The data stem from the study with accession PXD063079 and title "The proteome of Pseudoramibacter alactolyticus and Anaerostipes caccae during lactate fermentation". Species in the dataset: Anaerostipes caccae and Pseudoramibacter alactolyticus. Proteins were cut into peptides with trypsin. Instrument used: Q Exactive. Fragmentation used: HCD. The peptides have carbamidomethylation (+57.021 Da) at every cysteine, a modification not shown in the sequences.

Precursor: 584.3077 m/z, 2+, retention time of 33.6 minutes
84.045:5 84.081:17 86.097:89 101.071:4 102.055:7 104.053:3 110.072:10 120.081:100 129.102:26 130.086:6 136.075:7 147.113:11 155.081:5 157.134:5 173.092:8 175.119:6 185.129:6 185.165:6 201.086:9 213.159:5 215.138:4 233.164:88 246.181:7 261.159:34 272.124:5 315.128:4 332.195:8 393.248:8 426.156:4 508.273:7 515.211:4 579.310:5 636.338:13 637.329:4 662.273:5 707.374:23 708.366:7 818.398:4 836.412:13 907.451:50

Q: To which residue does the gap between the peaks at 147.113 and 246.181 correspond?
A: The distance between the peaks is 99.068, which fits the residue mass of valine (V), 99.068.

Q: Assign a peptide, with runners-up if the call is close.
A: FLAEAGADFVK
Confidence in the match: secure

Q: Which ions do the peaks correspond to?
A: 147.113 = y1+, 246.181 = y2+, 393.248 = y3+, 508.273 = y4+, 579.310 = y5+, 636.338 = y6+, 707.374 = y7+, 836.412 = y8+, 907.451 = y9+, 261.159 = b2+, 332.195 = b3+, 129.102 = y1-H2O+, 130.086 = y1-NH3+, 818.398 = y8-H2O+, 233.164 = a2+, 157.134 = internal LA-CO, 173.092 = internal AE-CO, 185.129 = internal LA, 201.086 = internal AE, 272.124 = internal AEA, 315.128 = internal AGAD, 84.045 = immonium E-H2O, 84.081 = immonium K-NH3, 86.097 = immonium L/I, 102.055 = immonium E, 120.081 = immonium F